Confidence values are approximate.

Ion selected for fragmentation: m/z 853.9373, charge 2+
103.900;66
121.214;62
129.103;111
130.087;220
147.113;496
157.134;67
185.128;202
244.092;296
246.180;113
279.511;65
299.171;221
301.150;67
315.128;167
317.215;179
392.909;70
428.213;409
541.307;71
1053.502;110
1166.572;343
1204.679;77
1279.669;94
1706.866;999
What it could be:
1. LANEILDAANNTGAAVK and a sodium ion in place of a proton (+21.982 Da), position not fixed by the fragments, 90%
Precursor neutral mass: 1705.860 Da
Explained peaks: 129.10 y1-H2O, 130.09 y1-NH3, 147.11 y1, 157.13 a2, 185.13 b2, 244.09 int(NE), 246.18 y2, 299.17 b3, 301.15 int(TGAA), 315.13 int(ANE), 317.22 y3, 428.21 b4, 541.31 b5, 1053.50 y11, 1166.57 y12, 1279.67 y13, 1706.87 p

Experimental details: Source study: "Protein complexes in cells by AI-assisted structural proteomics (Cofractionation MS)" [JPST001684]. Taxon: Bacillus subtilis subsp. subtilis str. 168. Conditions of this sample: strain: 168. Digestion of the proteins employed trypsin. Tandem mass spectra were obtained on Q Exactive.